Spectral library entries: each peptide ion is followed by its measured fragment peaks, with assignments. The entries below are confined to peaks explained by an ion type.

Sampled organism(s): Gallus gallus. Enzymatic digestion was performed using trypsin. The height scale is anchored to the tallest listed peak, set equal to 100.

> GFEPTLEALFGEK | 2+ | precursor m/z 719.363
[177.099, 100] "a(2)"
[205.092, 58] "b(2)"
[333.175, 19] "y(3)"
[334.131, 17] "b(3)"
[397.201, 12] "y(7)^2+"
[480.246, 13] "y(4)"
[552.790, 26] "y(10)^2+"
[593.328, 12] "y(5)"
[664.357, 34] "y(6)"
[793.405, 13] "y(7)"
[1007.534, 15] "y(9)"
[1008.528, 15] "y(9) isotope"
[1104.573, 22] "y(10)"
ID confidence: almost certain, 99%

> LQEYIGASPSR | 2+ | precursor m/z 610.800
[225.116, 15] "b(2)-NH3"
[242.139, 46] "b(2)"
[342.168, 10] "y(3)-NH3"
[359.193, 11] "y(3)"
[371.184, 28] "b(3)"
[574.278, 100] "y(6)"
[687.358, 31] "y(7)"
[979.451, 63] "y(9)"
ID confidence: almost certain, 99%